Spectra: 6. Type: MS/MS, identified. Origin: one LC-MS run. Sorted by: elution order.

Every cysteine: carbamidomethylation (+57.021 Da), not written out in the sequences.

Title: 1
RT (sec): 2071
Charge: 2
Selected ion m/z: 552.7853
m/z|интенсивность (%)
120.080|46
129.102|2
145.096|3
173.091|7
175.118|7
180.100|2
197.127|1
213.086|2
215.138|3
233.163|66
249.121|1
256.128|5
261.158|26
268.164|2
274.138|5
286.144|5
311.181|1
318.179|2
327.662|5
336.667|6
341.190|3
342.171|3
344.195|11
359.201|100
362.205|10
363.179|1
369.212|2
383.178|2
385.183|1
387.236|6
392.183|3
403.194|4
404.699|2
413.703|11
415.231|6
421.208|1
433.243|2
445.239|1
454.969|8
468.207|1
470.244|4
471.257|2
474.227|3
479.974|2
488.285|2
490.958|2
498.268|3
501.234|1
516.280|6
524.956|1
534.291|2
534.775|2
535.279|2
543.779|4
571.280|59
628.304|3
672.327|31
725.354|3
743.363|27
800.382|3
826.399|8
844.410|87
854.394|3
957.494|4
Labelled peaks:
imm F: 120.08
int(TA-CO): 145.10
int(TA): 173.09
y1: 175.12
int(LT-H2O): 197.13
int(PD): 213.09
int(LT): 215.14
a2: 233.16
int(TAT-H2O): 256.13
b2: 261.16
int(TAT): 274.14
y5 2+: 286.14
y6-H2O 2+: 327.66
y6 2+: 336.67
y3-H2O: 341.19
b3-H2O: 344.20
y3: 359.20
b3: 362.21
y7-H2O 2+: 363.18
y8-H2O 2+: 413.70
b4-H2O: 415.23
b4: 433.24
y9-H2O 2+: 470.24
y4: 474.23
b5-H2O: 516.28
b5: 534.29
precursor-H2O 2+: 543.78
y5: 571.28
y6: 672.33
y7-H2O: 725.35
y7: 743.36
y8-H2O: 826.40
y8: 844.41
y9: 957.49
Possible peptides: {"FLTATPDPSR": 0.99}
Modifications: none; Molecular formula: C49H77N13O16; Calculated mass: 1103.5611 Da; Share of listed intensity explained: 89%; Protein: Secernin-2 (SCRN2, Q96FV2)

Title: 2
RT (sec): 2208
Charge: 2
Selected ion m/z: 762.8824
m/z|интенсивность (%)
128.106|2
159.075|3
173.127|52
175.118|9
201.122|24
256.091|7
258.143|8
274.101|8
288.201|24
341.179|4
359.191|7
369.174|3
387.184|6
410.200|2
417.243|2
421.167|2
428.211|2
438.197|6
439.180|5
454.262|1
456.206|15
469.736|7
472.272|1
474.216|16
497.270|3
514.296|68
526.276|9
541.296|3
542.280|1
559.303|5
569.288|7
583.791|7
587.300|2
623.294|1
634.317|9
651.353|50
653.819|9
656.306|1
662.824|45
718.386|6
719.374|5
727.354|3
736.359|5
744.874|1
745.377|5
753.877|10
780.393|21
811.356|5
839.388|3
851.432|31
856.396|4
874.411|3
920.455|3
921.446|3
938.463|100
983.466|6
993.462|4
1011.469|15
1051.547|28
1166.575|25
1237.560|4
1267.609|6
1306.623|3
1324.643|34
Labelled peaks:
int(GT): 159.08
a2: 173.13
y1: 175.12
b2: 201.12
int(GTD-H2O): 256.09
b3: 258.14
int(GTD): 274.10
y2: 288.20
b4-H2O: 341.18
b4: 359.19
int(IGTD): 387.18
y3: 417.24
b5-H2O: 456.21
y8 2+: 469.74
b5: 474.22
y4-NH3: 497.27
y4: 514.30
y9 2+: 526.28
a6: 559.30
b6-H2O: 569.29
y10 2+: 583.79
b6: 587.30
y11 2+: 634.32
y5: 651.35
y12-H2O 2+: 653.82
y12 2+: 662.82
b8-H2O: 727.35
precursor-H2O 2+: 753.88
y6: 780.39
y7: 851.43
b9-H2O: 856.40
b9: 874.41
y8-H2O: 920.46
y8: 938.46
b10-H2O: 993.46
b10: 1011.47
y9: 1051.55
y10: 1166.58
b12: 1237.56
y11: 1267.61
y12-H2O: 1306.62
y12: 1324.64
Possible peptides: {"SIGTDISAQ(deam)HPELR": 0.99}
Modifications: deamidation on Q9; Molecular formula: C64H105N19O24; Calculated mass: 1523.7580 Da; Share of listed intensity explained: 91%; Protein: Secernin-2 (SCRN2, Q96FV2)

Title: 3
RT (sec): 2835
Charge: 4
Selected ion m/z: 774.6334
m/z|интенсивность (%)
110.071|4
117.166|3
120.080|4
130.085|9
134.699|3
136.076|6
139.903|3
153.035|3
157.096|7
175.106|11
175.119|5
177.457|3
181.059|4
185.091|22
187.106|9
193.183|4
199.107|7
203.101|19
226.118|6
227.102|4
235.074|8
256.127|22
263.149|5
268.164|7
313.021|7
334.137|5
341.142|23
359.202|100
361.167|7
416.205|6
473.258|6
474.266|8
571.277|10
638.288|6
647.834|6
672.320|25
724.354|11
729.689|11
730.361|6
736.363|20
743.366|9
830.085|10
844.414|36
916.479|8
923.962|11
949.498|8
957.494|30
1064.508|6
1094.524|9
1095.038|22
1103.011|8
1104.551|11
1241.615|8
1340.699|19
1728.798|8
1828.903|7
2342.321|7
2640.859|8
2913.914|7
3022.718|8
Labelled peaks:
imm H: 110.07
imm F: 120.08
y1: 175.12
int(PQD): 341.14
y3: 359.20
y5: 571.28
y6: 672.32
y7: 743.37
y8: 844.41
y9: 957.49
y10: 1104.55
y11: 1241.62
y12: 1340.70
Possible peptides: {"(carb)-TASMVSVLPQDPTQPCVHFLTATPDPSR": 0.90}
Modifications: carbamylation on the N-terminus; Molecular formula: C133H211N37O44S2; Calculated mass: 3094.4852 Da; Share of listed intensity explained: 42%; Protein: Secernin-2 (SCRN2, Q96FV2)

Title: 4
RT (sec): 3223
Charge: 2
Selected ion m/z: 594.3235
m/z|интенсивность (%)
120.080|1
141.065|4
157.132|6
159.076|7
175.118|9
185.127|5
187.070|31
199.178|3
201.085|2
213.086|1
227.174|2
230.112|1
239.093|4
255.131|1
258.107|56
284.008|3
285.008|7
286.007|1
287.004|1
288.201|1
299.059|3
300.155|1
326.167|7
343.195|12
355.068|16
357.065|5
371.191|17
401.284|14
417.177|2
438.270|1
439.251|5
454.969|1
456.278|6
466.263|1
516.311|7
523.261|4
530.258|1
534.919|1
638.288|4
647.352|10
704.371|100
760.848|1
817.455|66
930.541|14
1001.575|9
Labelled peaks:
int(AL-CO): 157.13
a2: 159.08
y1: 175.12
int(AL): 185.13
b2: 187.07
int(LL-CO): 199.18
int(EA): 201.09
int(LL): 227.17
a3: 230.11
b3: 258.11
y2: 288.20
a4: 343.20
b4: 371.19
y3: 401.28
int(LGMD): 417.18
b5-H2O: 466.26
y4: 516.31
y5: 647.35
y6: 704.37
y7: 817.46
y8: 930.54
y9: 1001.58
Possible peptides: {"GEALLGMDLLR": 0.99}
Modifications: none; Molecular formula: C51H90N14O16S; Calculated mass: 1186.6380 Da; Share of listed intensity explained: 82%; Protein: Secernin-2 (SCRN2, Q96FV2)

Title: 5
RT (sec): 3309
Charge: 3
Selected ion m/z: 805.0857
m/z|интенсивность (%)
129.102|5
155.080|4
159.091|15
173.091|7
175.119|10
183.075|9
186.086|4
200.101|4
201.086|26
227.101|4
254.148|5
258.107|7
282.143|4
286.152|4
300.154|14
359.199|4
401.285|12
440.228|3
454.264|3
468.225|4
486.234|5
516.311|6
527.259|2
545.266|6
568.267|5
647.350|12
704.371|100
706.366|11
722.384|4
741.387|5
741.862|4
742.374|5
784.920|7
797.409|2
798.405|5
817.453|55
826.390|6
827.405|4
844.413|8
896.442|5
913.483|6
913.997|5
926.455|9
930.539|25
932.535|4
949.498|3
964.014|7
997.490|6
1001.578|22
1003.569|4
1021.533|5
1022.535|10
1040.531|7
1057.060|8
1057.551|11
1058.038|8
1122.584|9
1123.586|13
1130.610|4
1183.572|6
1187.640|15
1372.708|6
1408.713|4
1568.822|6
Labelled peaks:
imm W: 159.09
a2: 173.09
y1: 175.12
b2-H2O: 183.08
b2: 201.09
int(EP): 227.10
int(PVG): 254.15
int(GEA): 258.11
b3-H2O: 282.14
int(VW): 286.15
b3: 300.15
y3: 401.29
int(KEPV): 454.26
b4-H2O: 468.23
b4: 486.23
y4: 516.31
int(WTKE): 545.27
y5: 647.35
y6: 704.37
y7: 817.45
b7: 844.41
y8: 930.54
y9: 1001.58
b9-H2O: 1022.54
b9: 1040.53
y19 2+: 1057.55
y10: 1130.61
y11: 1187.64
Possible peptides: {"EAVWTKEPVGEGEALLGMDLLR": 0.99}
Modifications: none; Molecular formula: C107H173N27O34S; Calculated mass: 2412.2359 Da; Share of listed intensity explained: 68%; Protein: Secernin-2 (SCRN2, Q96FV2)

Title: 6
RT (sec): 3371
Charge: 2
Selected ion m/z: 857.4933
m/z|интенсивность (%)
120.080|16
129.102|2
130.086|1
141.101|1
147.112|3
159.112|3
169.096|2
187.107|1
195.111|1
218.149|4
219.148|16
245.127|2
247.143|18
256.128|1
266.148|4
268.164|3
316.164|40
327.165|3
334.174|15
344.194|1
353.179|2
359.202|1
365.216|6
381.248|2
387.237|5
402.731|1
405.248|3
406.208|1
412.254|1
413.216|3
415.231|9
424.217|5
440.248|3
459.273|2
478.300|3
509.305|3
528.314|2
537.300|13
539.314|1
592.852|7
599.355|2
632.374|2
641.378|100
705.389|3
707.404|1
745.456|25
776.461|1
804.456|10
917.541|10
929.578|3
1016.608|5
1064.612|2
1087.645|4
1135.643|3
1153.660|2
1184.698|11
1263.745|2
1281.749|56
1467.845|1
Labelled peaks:
imm F: 120.08
y1-H2O: 129.10
y1-NH3: 130.09
int(PA-CO): 141.10
y1: 147.11
int(VS-CO): 159.11
int(PA): 169.10
int(VS): 187.11
int(PP): 195.11
y2: 218.15
a2: 219.15
b2: 247.14
int(PAS): 256.13
int(PPA): 266.15
int(PAV): 268.16
b3-H2O: 316.16
int(PASA): 327.17
b3: 334.17
int(PPAS): 353.18
y3: 365.22
int(IPAV): 381.25
b4-H2O: 415.23
int(PPASA): 424.22
int(PASAI): 440.25
y4: 478.30
int(PAVIF): 528.31
int(PPASAI): 537.30
y12 2+: 592.85
int(PAVIFA): 599.36
y13-H2O 2+: 632.37
y13 2+: 641.38
y7: 745.46
y9: 929.58
y10: 1016.61
y11: 1087.65
y12: 1184.70
y13-H2O: 1263.75
y13: 1281.75
y15: 1467.85
Possible peptides: {"FVSVPPASAIPAVIFAK": 0.99}
Modifications: none; Molecular formula: C84H132N18O20; Calculated mass: 1712.9865 Da; Share of listed intensity explained: 87%; Protein: Secernin-2 (SCRN2, Q96FV2)

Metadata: The sample is from Homo sapiens. Peptides were fragmented with HCD.